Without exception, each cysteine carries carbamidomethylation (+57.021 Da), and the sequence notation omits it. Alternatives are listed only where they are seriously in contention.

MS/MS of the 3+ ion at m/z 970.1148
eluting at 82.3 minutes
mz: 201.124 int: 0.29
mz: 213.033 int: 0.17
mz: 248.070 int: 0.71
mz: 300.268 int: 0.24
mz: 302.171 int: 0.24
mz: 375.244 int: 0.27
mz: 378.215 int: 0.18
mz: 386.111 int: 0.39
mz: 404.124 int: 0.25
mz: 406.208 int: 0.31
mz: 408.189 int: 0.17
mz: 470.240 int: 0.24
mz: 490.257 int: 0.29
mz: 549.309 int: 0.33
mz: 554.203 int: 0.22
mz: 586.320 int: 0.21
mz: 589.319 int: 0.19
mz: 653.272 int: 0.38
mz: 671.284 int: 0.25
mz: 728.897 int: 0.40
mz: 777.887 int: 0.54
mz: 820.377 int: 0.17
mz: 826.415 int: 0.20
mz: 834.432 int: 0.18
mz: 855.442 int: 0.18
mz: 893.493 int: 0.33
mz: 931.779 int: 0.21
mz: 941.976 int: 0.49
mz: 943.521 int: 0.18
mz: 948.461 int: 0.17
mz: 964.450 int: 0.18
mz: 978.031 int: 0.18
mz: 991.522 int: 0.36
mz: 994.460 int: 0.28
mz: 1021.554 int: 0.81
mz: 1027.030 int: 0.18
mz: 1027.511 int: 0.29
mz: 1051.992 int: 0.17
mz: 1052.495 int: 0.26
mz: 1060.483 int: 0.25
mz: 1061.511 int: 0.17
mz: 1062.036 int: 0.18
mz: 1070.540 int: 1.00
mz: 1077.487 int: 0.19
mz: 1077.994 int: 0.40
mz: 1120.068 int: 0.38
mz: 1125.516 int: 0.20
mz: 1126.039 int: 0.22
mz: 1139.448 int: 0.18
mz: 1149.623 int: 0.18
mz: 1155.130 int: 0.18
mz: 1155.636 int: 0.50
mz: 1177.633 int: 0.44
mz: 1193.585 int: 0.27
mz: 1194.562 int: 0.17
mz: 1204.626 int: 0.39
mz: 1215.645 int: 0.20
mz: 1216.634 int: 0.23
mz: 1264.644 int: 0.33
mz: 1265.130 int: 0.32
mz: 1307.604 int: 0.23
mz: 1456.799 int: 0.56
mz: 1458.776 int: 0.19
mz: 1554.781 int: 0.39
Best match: SCSS[Phospho]PAVSAVSQLPLS[Phospho]PK[Label:2H(4)]ETVESHDK[Label:2H(4)], 75% / SCS[Phospho]SPAVSAVSQLPLS[Phospho]PK[Label:2H(4)]ETVESHDK[Label:2H(4)], 15%
Source protein: Little elongation complex subunit 1 (ICE1, Q9Y2F5)
Location: 1888-1913
Protein's organism: Homo sapiens
Peak assignments under the best match: 201.124 int(TV), 248.070 b2, 404.124 b4-H3PO4, 490.257 y4, 589.319 y10++, 671.284 b7-H3PO4, 728.897 y13-H3PO4++, 777.887 y13++, 834.432 y14++, 941.976 y16++, 948.461 y8, 964.450 prec-NH3+++, 978.031 y18-H3PO4++, 1021.554 y19-H3PO4++, 1027.030 y18++, 1062.036 y19-NH3++, 1070.540 y19++, 1120.068 y20++, 1155.130 y22-H3PO4++, 1177.633 y10, 1456.799 y13-H3PO4, 1554.781 y13

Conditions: Organism: Homo sapiens. Recorded for this sample: strain: Jurkat (CD22BBz CAR clone) co-incubated with NALM6; material: cells; time: 15 min co-incubation; extract: phosphopeptides (TiO2 and Fe-NTA enrichment); fraction: high pH fraction 5. Protein cleavage by trypsin. The spectra come from Q Exactive HF-X, and fragmentation was by HCD.